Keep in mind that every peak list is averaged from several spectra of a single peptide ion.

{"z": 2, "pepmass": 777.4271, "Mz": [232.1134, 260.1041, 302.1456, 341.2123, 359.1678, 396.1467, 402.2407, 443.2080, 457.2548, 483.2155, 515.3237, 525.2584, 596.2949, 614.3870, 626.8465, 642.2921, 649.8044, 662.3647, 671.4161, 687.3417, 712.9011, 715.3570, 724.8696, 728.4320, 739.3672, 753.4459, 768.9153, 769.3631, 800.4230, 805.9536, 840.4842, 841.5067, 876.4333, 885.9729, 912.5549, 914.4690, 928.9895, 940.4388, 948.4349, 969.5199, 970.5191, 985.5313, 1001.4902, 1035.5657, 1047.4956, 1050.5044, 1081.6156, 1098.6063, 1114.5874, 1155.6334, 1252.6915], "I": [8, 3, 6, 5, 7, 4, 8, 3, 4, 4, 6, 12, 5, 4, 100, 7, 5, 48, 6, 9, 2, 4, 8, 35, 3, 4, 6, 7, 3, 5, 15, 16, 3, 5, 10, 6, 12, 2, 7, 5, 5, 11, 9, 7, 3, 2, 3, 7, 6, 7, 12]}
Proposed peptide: MVAPGGEALGGVIGVAR
ID confidence: near certain, 99%
Mods: none
Chemical formula: C67H116N20O20S
Calculated mass: 1552.8395 Da
Explained intensity: 63%
Order not shown by the fragments: M1-V2, G6-E7, G14-R17
Fragment matches: 402.2407 -> y4 | 515.3237 -> y5 | 614.3870 -> y6 | 671.4161 -> y7 | 728.4320 -> y8 | 841.5067 -> y9 | 912.5549 -> y10 | 1098.6063 -> y12 | 1155.6334 -> y13 | 1252.6915 -> y14 | 626.8465 -> y14(2+) | 662.3647 -> y15(2+) | 302.1456 -> b3 | 642.2921 -> b7 | 940.4388 -> b11 | 1081.6156 -> y12-17 | 768.9153 -> parent-17(2+) | 341.2123 -> internal IGVA | 525.2584 -> internal PGGEAL

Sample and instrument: Organism: Zea mays. Fragmentation was carried out by CID.